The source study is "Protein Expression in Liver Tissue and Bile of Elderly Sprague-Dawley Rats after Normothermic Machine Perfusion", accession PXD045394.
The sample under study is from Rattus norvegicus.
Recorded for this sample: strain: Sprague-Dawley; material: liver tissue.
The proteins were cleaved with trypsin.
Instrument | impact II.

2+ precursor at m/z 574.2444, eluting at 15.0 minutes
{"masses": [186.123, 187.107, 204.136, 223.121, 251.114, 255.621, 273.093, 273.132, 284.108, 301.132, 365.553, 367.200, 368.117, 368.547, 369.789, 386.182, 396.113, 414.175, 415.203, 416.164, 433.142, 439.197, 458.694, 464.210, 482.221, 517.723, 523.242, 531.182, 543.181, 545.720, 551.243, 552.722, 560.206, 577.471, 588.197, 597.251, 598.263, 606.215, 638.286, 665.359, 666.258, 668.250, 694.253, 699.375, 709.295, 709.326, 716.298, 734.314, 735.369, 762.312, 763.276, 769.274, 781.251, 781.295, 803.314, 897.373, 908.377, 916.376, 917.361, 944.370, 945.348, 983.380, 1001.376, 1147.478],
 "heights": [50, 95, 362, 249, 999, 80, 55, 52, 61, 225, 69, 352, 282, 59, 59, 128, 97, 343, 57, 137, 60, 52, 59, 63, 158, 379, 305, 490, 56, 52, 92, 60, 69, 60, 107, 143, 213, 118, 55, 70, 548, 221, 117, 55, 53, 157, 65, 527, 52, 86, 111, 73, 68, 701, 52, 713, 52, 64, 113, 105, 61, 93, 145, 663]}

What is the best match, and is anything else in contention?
{"(ac)-AHYHDDYGK": "very strong, 99%"}

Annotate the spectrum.
b2+ 251.114, y7+ 897.373, b6+ 781.295, precursor+ 1147.478, b5+ 666.258, y6+ 734.314, int. YHDD 531.182, y8++ 517.723, y2+ 204.136, y3+ 367.200, b3+ 414.175, a4+ 523.242, a2+ 223.121, int. HY 301.132, y4+ 482.221, b8+ 1001.376, y5+ 597.251, a3+ 386.182, b6-H2O+ 763.276, b7+ 944.370, y2-NH3+ 187.107, b8-H2O+ 983.380, b4+ 551.243, y6-H2O+ 716.298, y4-H2O+ 464.210, y2-H2O+ 186.123

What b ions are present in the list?
b2, b3, b4, b5, b6, b7 and b8.

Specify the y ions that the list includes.
y2, y3, y4, y5, y6, y7 and y8.

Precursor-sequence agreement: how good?
The theoretical value, m/z 574.2438, yields a relative error of +1.1 ppm.

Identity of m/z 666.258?
The ion at m/z 666.258 is b5+, corresponding to the first 5 residues (AHYHD), charge 1+.